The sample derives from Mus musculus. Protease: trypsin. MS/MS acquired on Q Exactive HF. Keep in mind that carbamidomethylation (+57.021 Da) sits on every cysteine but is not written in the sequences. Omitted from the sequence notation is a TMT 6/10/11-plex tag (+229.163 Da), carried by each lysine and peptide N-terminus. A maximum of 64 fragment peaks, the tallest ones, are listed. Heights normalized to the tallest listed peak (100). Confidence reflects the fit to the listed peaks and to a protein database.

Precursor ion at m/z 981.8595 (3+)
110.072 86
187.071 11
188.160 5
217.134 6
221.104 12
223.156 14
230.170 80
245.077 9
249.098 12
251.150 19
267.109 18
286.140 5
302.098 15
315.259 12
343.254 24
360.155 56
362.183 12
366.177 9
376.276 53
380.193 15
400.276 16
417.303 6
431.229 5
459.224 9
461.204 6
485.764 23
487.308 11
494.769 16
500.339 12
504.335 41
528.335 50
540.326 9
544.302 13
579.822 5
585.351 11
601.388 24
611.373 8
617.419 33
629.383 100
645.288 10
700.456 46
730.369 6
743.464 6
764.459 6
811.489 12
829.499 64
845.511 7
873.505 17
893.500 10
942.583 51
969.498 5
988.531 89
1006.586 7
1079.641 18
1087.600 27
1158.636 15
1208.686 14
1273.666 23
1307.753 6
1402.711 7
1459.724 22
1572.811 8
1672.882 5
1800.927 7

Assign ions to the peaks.
y1 376.276, y2 504.335, y3 617.419, y4 764.459, y5 893.500, y6 1006.586, b1 343.254, b2 400.276, b3 528.335, b4 629.383, b6 873.505, b7 988.531, b8 1087.600, b9 1158.636, b10 1273.666, b11 1402.711, b12 1459.724, b13 1572.811, b15 1800.927, b16^2+ 969.498, y2-NH3 487.308, y4-CH4SO 700.456, y5-CH4SO 829.499, y6-CH4SO 942.583, y7-CH4SO 1079.641, y8-CH4SO 1208.686, y9-CH4SO 1307.753, b4-H2O 611.373, a1 315.259, a3 500.339, a4 601.388, a6 845.511, internal-AD 187.071, internal-HL-CO 223.156, internal-DE 245.077, internal-EH-H2O 249.098, internal-HL 251.150, internal-EH 267.109, internal-DVA 286.140, internal-DEG 302.098, internal-PFD 360.155, internal-EHL-H2O 362.183, internal-VEH 366.177, internal-EHL 380.193, internal-PFDV 459.224, internal-TPFD 461.204, internal-PFDVAD 645.288, Imm-H 110.072, whole tag 230.170

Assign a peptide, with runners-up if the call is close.
LGQTPFDVADEGLVEHLEM(ox)LQK, very high

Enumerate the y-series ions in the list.
y1, y2, y3, y4, y5 and y6.